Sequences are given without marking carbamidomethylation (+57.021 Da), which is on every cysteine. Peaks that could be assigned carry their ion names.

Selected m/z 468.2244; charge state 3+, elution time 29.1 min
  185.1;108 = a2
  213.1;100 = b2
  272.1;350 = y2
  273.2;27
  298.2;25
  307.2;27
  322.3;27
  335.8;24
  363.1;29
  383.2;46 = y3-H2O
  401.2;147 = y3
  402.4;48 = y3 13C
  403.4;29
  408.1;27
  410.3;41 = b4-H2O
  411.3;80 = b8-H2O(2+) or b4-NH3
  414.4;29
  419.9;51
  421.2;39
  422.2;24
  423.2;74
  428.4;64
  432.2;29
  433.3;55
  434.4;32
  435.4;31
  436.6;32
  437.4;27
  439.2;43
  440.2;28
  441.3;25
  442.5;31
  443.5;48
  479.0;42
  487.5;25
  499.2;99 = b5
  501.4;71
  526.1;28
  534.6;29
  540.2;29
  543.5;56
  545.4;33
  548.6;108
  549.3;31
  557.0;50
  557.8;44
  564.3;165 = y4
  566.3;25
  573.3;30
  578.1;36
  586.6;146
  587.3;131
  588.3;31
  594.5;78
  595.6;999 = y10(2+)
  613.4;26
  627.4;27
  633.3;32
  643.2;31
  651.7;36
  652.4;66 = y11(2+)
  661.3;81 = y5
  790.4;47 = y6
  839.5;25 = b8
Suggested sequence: VITNANEN(-17.03)YEPR
ID confidence: 70%
Measured neutral mass: 1401.651 Da

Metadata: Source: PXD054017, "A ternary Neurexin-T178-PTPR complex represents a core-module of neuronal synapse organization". The study covers Mus musculus and Rattus norvegicus. Sample conditions: material: brain membrane fraction; genotype: HA-NLGN1 knock-in; treatment: affinity purification with anti-HA-NLGN1; method: Orbitrap Elite, CID top10. Proteins were cut into peptides with trypsin. Expect fragment mass errors of up to 0.5 m/z.